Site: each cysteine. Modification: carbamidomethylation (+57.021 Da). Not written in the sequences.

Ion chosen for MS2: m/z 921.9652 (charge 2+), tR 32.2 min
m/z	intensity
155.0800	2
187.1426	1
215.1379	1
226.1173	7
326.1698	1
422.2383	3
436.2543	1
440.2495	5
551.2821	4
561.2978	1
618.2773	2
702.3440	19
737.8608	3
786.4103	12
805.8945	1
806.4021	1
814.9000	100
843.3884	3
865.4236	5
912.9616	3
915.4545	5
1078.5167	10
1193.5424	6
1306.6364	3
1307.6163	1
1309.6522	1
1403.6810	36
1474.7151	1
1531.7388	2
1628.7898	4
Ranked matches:
1) LTPGAPLDYEPQSELGR (confident)
Modifications: none
Elemental formula: C81H127N21O28
Theoretical neutral mass: 1841.9159 Da
Error: -0.1 ppm
Intensity explained: 98%
Cleavages seen: 11 of 16
Precursor neutral mass: 1841.916 Da
Peaks accounted for: 561.2978 y5+ | 786.4103 y7+ +PQ | 915.4545 y8+ +E | 1078.5167 y9+ +Y | 1193.5424 y10+ +D | 1306.6364 y11+ +L | 1403.6810 y12+ +P | 702.3440 y12++ | 1474.7151 y13+ +A | 737.8608 y13++ | 1531.7388 y14+ +G | 1628.7898 y15+ +P | 814.9000 y15++ | 865.4236 y16++ +T | 215.1379 b2+ +LT | 440.2495 b5+ +PGA | 805.8945 y15-H2O++ | 422.2383 b5-H2O+ | 187.1426 a2+ | 912.9616 parent-H2O++ | 155.0800 int. PG | 226.1173 int. PQ | 326.1698 int. PLD | 436.2543 int. PGAPL | 551.2821 int. PGAPLD | 618.2773 int. PLDYE | 806.4021 y15-H2O++ isotope

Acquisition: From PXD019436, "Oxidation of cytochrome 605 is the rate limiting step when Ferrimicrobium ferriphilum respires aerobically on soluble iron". Species of origin: Ferrimicrobium acidiphilum DSM 19497. Conditions of this sample: strain: DSM 19497; material: cells. The proteins were cleaved with trypsin. For these measurements the instrument was Orbitrap Fusion and fragmentation was done by HCD.